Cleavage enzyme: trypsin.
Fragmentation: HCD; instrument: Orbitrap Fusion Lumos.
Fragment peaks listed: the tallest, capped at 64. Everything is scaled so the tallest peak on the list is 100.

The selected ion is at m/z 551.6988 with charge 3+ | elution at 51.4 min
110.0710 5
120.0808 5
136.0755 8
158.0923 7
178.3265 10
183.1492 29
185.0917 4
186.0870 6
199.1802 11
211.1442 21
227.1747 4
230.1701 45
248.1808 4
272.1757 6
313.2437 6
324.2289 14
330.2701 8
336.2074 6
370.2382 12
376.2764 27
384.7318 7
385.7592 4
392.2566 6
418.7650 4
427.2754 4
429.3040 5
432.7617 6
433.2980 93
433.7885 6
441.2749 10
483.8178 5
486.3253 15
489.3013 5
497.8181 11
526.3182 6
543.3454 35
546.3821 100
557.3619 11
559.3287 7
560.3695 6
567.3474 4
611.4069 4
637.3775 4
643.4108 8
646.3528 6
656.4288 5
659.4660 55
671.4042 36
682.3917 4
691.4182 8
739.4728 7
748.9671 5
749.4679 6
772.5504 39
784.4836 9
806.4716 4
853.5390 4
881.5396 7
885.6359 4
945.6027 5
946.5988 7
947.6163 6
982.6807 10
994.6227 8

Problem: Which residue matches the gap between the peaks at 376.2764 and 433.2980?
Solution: The observed gap, 57.0216, agrees with the residue mass of glycine (G), 57.0215.

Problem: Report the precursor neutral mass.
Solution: Using (m/z − 1.00728) × 3, the mass is 1652.075 Da.

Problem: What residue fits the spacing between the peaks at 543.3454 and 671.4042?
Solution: The gap equals 128.0588 and corresponds to glutamine (Q), which has a residue mass of 128.0586.

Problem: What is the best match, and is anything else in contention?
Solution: NAK[+229.1629]QPLLIIGK[+229.1629] (prob. 99%)

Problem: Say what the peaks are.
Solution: 158.0923 a2 | 183.1492 internal-PL-28 | 186.0870 b2 | 199.1802 internal-LL-28 | 211.1442 internal-PL | 227.1747 internal-LL | 230.1701 whole tag | 272.1757 b3^2+ | 324.2289 internal-PLL | 336.2074 b4^2+ | 376.2764 y1 | 384.7318 b5^2+ | 429.3040 internal-AK[+229.1629] | 432.7617 b6-17^2+ | 433.2980 y2 | 441.2749 b6^2+ | 486.3253 internal-K[+229.1629]Q | 489.3013 b7-17^2+ | 497.8181 b7^2+ | 526.3182 b3-17 | 543.3454 b3 | 546.3821 y3 | 557.3619 internal-AK[+229.1629]Q | 643.4108 a4 | 659.4660 y4 | 671.4042 b4 | 772.5504 y5 | 881.5396 b6 | 885.6359 y6 | 982.6807 y7 | 994.6227 b7